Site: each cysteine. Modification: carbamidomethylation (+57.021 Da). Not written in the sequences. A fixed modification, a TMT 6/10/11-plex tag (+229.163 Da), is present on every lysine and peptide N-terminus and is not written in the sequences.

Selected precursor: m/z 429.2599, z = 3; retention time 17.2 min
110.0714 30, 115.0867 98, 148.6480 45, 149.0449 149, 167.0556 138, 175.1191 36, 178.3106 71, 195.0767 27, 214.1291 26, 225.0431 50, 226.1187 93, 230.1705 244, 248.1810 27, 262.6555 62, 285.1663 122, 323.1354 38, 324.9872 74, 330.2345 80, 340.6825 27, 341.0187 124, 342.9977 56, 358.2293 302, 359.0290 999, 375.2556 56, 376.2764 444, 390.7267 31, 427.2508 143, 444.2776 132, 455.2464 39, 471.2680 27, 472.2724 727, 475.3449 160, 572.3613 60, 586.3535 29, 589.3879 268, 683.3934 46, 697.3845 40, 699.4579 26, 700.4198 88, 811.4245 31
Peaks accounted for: 226.1187 internal-PQ, 230.1705 whole tag, 330.2345 a1, 358.2293 b1, 376.2764 y1, 444.2776 a2, 455.2464 b2-NH3, 472.2724 b2, 475.3449 y2, 572.3613 y3-NH3, 589.3879 y3, 697.3845 b4, 700.4198 y4-NH3, 811.4245 b5
Best hit: QNPQNVK - 99%
Mods: only the fixed ones
Molecular formula: C50[13C]8H98N14[15N]2O16
Theoretical neutral mass: 1284.7556 Da
Error: +1.8 ppm
Backbone bonds with an ion: 5 of 6
Observed mass: 1284.758 Da
Order not fixed by the main ion series: P3-Q4

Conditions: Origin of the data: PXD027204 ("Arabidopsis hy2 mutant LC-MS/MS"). organism=Arabidopsis thaliana. The sample: strain: Col-4; material: seedlings; genotype: wild type; medium: half-strength Murashige and Skoog, 1% sucrose, agar; fraction: 5. Protease used: trypsin. The instrument in this experiment was Orbitrap Fusion Lumos; ions were fragmented by HCD.